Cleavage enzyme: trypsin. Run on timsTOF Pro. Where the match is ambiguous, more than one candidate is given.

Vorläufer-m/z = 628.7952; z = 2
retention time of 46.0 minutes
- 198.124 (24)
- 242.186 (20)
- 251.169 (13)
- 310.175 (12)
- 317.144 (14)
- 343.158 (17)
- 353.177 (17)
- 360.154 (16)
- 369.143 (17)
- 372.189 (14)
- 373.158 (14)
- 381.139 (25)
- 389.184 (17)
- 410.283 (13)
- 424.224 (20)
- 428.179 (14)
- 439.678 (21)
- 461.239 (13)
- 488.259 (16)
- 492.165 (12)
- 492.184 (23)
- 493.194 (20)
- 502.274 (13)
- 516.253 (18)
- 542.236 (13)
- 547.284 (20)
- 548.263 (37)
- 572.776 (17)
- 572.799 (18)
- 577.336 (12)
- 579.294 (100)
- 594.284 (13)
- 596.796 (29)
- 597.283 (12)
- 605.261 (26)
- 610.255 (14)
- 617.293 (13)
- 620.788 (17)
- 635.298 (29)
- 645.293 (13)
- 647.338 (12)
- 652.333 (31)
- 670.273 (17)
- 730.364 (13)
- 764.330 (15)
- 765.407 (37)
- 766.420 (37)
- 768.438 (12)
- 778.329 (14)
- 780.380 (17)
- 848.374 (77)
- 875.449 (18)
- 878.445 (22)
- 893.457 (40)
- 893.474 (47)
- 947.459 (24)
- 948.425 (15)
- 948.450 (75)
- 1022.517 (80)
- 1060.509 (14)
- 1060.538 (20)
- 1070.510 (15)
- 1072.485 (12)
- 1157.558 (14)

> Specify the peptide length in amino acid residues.
10 residues long.

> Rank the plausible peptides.
SM[Oxidation]EQLDLNYK
Certainty: 99%
Other candidates: n/a

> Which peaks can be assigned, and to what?
mz,ion
310.175,y2
424.224,y3
652.333,y5
765.407,y6
893.474,y7
1022.517,y8
492.184,b4
605.261,b5
635.298,y5-NH3
875.449,y7-H2O
428.179,b4-CH4SO
596.796,precursor-CH4SO 2+

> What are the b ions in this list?
b4 and b5.

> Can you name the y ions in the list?
y2, y3, y5, y6, y7 and y8.